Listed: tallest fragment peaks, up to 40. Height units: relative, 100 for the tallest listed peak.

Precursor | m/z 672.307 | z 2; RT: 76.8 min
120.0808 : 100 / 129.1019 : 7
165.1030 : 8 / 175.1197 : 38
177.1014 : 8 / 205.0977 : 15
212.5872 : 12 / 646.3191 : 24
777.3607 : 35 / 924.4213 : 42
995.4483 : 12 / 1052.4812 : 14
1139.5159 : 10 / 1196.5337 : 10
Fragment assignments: {"y1 +R": 175.1197, "y5": 646.3191, "y6 +M": 777.3607, "y7 +F": 924.4213, "y8 +A": 995.4483, "y9 +G": 1052.4812, "y10 +S": 1139.5159, "y11 +G": 1196.5337, "b2 +FG": 205.0977, "a2": 177.1014, "imm(F)": 120.0808}
Assignment: FGSGAFMQDIDR
Certainty: secure
Other candidates: none found
Monoisotopic mass: 1342.5976 Da; Matched intensity: 92%; Order not fixed by the main ion series: Q8-D11

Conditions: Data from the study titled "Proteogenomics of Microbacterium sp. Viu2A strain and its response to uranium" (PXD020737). Species sampled: Microbacterium sp. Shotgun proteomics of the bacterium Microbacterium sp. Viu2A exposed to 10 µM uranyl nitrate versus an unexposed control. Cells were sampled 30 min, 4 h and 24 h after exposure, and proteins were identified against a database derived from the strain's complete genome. Sample conditions: strain: Viu2A. Proteins were proteolysed with trypsin. Spectrometer: Q Exactive HF.